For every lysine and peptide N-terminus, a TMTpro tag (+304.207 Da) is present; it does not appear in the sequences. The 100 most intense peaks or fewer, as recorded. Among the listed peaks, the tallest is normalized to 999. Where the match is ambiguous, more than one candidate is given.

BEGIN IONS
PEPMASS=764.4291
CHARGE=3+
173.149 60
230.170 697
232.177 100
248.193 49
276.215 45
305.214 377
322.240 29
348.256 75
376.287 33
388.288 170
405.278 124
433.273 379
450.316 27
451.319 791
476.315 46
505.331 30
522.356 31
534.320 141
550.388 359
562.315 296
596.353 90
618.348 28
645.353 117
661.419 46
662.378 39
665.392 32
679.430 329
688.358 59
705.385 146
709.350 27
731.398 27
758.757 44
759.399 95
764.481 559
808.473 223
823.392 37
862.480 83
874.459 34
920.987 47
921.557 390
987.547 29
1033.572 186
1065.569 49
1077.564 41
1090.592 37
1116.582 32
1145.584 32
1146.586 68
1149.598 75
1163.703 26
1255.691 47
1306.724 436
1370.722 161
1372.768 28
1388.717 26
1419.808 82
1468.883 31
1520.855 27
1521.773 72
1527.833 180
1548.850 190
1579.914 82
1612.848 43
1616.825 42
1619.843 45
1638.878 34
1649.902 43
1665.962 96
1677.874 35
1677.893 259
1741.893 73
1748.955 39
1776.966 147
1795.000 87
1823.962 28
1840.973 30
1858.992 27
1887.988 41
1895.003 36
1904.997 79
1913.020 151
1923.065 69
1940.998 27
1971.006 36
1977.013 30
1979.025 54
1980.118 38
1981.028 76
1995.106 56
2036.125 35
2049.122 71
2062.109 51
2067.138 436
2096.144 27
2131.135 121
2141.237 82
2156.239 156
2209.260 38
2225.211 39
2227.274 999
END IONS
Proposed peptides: {"QEM(ox)NKDLEEVK": "very high, 99%"}
Modifications: oxidation on M3
Chemical formula: C80[13C]21H170N18[15N]6O32S
Theoretical neutral mass: 2290.2660 Da
Mass error: -0.2 ppm
Share of listed intensity explained: 46%
Bond coverage: 10 of 10
Protein: Apolipoprotein A-I (Apoa1, Q00623)
Location: 107-117
Annotation: whole tag (305.214), a1 (405.278), b1 (433.273), y1 (451.319), a2 (534.320), y2 (550.388), b2 (562.315), b3-CH4SO (645.353), y3-H2O (661.419), internal-NKD (662.378), y3 (679.430), b3 (709.350), prec-NH3+++ (758.757), b4-CH4SO (759.399), y4 (808.473), b4 (823.392), b10++ (920.987), y5 (921.557), b5 (1255.691), b6-CH4SO (1306.724), b6 (1370.722), b7-CH4SO (1419.808), y7 (1468.883), b8-CH4SO (1548.850), b8 (1612.848), y9-CH4SO (1665.962), b9-CH4SO (1677.893), b9 (1741.893), b10-CH4SO (1776.966), y10-CH4SO (1795.000), b10 (1840.973), y10 (1858.992)

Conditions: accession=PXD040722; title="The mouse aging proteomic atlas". Origin (species): Mus musculus. Sample conditions: strain: C57BL/6J; genotype: wild type; mixed in run: ages 6, 15, 24 and 30 months. Protein digestion was performed with trypsin. The measurements were made on Orbitrap Fusion Lumos.